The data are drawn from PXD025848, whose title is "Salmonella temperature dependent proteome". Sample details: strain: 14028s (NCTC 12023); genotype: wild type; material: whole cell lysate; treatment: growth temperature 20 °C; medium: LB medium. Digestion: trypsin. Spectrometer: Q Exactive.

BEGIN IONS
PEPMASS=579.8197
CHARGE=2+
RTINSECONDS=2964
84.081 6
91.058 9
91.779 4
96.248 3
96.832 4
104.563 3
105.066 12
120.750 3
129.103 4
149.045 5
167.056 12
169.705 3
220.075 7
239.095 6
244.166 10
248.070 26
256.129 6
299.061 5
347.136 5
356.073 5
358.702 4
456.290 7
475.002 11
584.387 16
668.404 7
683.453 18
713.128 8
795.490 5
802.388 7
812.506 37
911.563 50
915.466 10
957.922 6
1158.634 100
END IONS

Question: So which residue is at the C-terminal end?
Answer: Lysine, K.

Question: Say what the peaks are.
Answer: 84.081: Imm-K-NH3 | 129.103: y1-H2O | 220.075: a2 | 244.166: y2 | 248.070: b2 | 347.136: b3 | 456.290: y8^2 | 584.387: y5 | 683.453: y6 | 802.388: b7 | 812.506: y7 | 911.563: y8 | 915.466: b8 | 1158.634: parent

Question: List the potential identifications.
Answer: SC[Carbamidomethyl]VEVARLPK (prob. 99%)

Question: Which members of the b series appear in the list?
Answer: b2, b3, b7 and b8.

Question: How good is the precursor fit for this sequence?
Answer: Using the theoretical m/z of 579.8186, one obtains an error of +1.9 ppm.